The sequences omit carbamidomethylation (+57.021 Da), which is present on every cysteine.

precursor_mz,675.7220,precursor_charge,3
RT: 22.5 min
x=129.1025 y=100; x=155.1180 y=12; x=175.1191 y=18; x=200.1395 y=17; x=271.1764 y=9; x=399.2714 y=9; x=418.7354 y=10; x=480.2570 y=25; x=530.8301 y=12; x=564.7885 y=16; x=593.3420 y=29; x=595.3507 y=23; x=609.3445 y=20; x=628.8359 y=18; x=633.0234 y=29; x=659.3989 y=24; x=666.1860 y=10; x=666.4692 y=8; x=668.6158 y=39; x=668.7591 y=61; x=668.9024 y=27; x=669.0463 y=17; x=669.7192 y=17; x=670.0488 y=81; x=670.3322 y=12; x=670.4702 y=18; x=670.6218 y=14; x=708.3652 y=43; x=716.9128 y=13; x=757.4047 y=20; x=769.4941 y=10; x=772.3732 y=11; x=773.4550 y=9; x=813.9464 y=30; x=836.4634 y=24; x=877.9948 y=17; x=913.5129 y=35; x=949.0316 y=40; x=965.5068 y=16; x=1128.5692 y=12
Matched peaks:
ion	m/z
y1+ +R	175.1191
y4+ +AAY	480.2570
y5+ +I	593.3420
y6+ +D	708.3652
y7+ +K	836.4634
y7++	418.7354
y8+ +E	965.5068
y9+ +Y	1128.5692
y9++	564.7885
y10++ +K	628.8359
y12++ +KE	757.4047
y13++ +L	813.9464
y14++ +K	877.9948
y15++ +A	913.5129
y15+++	609.3445
y16++ +A	949.0316
y16+++	633.0234
b2+ +KA	200.1395
b3+ +A	271.1764
b4+ +K	399.2714
b7+ +LKE	769.4941
b9++ +KY	530.8301
b10++ +E	595.3507
b11++ +K	659.3989
b12++ +D	716.9128
b13++ +I	773.4550
prec-H2O+++	669.7192
prec-NH3+++	670.0488
Proposed sequence: KAAKLKEKYEKDIAAYR (prob. 99%)
Precursor error: +1.1 ppm
Share of listed intensity explained: 66%
Backbone bonds with an ion: 13 of 16
Neutral mass: 2024.144 Da

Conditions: Sample from Homo sapiens. Proteins were subjected to digestion with trypsin. The fragments were produced by HCD.